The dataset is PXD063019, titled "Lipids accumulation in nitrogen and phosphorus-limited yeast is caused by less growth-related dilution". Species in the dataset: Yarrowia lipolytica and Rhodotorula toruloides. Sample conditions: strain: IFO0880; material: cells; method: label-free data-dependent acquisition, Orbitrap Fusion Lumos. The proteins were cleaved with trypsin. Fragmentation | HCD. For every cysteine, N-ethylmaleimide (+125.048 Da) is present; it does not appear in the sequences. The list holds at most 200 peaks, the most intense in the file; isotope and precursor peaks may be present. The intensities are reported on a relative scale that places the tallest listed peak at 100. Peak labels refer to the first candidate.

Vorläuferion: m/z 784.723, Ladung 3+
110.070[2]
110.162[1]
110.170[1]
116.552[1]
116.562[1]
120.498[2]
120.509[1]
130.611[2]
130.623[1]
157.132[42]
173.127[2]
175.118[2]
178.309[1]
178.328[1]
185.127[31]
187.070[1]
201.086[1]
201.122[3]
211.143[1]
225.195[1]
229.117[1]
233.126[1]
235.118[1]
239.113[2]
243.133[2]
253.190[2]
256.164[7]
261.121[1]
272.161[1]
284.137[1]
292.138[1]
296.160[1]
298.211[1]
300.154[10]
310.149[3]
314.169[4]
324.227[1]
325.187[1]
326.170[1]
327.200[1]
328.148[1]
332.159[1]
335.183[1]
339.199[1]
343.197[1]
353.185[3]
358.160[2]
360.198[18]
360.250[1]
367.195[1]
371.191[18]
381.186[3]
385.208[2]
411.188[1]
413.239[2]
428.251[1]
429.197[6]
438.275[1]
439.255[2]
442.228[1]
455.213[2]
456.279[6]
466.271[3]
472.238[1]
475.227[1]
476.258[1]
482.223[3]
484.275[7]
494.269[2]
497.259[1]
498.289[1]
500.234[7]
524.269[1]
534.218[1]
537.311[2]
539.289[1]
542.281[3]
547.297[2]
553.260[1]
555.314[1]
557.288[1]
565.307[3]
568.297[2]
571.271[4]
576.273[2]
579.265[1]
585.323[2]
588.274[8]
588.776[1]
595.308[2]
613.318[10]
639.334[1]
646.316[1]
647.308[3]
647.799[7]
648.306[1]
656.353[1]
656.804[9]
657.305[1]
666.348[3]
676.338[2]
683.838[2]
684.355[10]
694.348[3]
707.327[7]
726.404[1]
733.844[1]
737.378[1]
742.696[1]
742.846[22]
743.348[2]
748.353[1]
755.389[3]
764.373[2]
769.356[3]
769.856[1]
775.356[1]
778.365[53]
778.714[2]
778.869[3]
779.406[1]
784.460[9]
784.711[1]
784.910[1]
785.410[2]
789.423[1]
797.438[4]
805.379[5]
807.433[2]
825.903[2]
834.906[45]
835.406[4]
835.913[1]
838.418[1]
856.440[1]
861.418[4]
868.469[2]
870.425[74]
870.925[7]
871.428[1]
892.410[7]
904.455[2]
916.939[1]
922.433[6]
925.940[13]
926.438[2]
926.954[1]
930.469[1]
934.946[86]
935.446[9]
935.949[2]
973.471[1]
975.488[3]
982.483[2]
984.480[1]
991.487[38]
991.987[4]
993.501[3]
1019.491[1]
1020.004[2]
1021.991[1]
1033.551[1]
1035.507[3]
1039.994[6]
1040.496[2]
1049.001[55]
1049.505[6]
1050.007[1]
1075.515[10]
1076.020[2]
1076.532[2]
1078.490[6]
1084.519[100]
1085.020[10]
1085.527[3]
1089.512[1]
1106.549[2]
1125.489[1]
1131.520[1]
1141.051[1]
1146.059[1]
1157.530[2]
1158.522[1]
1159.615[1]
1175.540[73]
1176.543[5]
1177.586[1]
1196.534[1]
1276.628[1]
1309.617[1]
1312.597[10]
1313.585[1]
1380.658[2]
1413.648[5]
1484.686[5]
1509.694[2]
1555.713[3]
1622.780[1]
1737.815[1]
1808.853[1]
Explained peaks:
immonium H: 110.070
a2: 157.132
y1: 175.118
b2: 185.127
int. AD: 187.070
int. EA: 201.086
int. DL-CO: 201.122
int. DL: 229.117
int. HP: 235.118
int. TH: 239.113
int. LE: 243.133
b3: 256.164
int. PW: 284.137
int. ATH-H2O: 292.138
int. LEA-H2O: 296.160
int. LAD: 300.154
int. ATH: 310.149
int. LEA: 314.169
int. ALAA: 327.200
a4: 343.197
b4-H2O: 353.185
int. DLE: 358.160
y3: 360.198
b4: 371.191
int. AATH: 381.186
int. EALA: 385.208
int. LADL: 413.239
int. ADLE: 429.197
a5: 456.279
y4: 475.227
b5: 484.275
y5: 576.273
y11-H2O++: 579.265
a6: 585.323
y11++: 588.274
y11++ isotope: 588.776
b6-H2O: 595.308
b6: 613.318
y6: 647.308
y12-H2O++: 647.799
y12-H2O++ isotope: 648.306
y12++: 656.804
y12++ isotope: 657.305
b7-H2O: 666.348
b7: 684.355
y13++: 707.327
y14-H2O++: 733.844
y14++: 742.846
y14++ isotope: 743.348
y7: 748.353
y15-H2O++: 769.356
y15-H2O++ isotope: 769.856
y15++: 778.365
precursor-H2O+++: 778.714
y15++ isotope: 778.869
b8: 797.438
y8: 805.379
y16-H2O++: 825.903
y16++: 834.906
y16++ isotope: 835.406
y16++ 2nd isotope: 835.913
y17-H2O++: 861.418
b9: 868.469
y17++: 870.425
y17++ isotope: 870.925
y17++ 2nd isotope: 871.428
y9: 892.410
y18-H2O++: 925.940
y18-H2O++ isotope: 926.438
b19-H2O++: 930.469
y18++: 934.946
y18++ isotope: 935.446
y18++ 2nd isotope: 935.949
y19-H2O++: 982.483
y19++: 991.487
y19++ isotope: 991.987
y20-H2O++: 1039.994
y20-H2O++ isotope: 1040.496
y20++: 1049.001
y20++ isotope: 1049.505
y20++ 2nd isotope: 1050.007
y21-H2O++: 1075.515
y21-H2O++ isotope: 1076.020
y10: 1078.490
y21++: 1084.519
y21++ isotope: 1085.020
y21++ 2nd isotope: 1085.527
y22++: 1141.051
y11-H2O: 1157.530
b12-H2O: 1159.615
y11: 1175.540
y11 isotope: 1176.543
y12: 1312.597
y13: 1413.648
y14: 1484.686
y15: 1555.713
Top hit: ALADLEALAATHPWSGTATDGQR, probability 0.99
Formula: C101H158N30O35
Calculated monoisotopic mass: 2351.1506 Da
Bond coverage: 21 of 22
Neutral mass: 2351.147 Da
Order not fixed by the main ion series: G21-Q22